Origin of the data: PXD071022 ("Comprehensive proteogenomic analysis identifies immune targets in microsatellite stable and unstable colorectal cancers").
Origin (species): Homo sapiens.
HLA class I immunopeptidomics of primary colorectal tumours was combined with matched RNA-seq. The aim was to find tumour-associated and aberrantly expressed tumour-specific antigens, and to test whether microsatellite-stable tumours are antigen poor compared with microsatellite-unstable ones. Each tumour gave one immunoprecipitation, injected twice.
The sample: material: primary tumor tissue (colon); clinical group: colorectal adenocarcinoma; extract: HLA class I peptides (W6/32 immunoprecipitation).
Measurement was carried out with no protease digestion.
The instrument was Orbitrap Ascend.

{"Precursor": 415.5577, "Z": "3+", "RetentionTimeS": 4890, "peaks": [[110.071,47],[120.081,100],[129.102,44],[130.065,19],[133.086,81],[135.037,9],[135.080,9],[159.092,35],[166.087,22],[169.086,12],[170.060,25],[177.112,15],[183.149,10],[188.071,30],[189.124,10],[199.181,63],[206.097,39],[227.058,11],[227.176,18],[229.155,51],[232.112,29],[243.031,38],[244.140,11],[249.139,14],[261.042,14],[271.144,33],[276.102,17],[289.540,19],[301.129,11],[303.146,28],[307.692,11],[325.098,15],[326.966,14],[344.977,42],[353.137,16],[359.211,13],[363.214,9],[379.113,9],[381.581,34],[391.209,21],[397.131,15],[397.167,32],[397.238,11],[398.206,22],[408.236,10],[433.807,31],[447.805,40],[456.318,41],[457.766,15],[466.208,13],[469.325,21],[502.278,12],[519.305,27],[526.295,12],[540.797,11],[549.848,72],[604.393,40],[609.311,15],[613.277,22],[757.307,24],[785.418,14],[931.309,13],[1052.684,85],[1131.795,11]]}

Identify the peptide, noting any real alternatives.
RSFKLFYHF
Assignment confidence: firm, 99%

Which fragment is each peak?
  110.071 imm. H
  120.081 imm. F
  166.087 y1
  244.140 b2
  303.146 y2
  307.692 b5-H2O++
  363.214 a3
  391.209 b3
  466.208 y3
  502.278 b4-NH3
  519.305 b4
  613.277 y4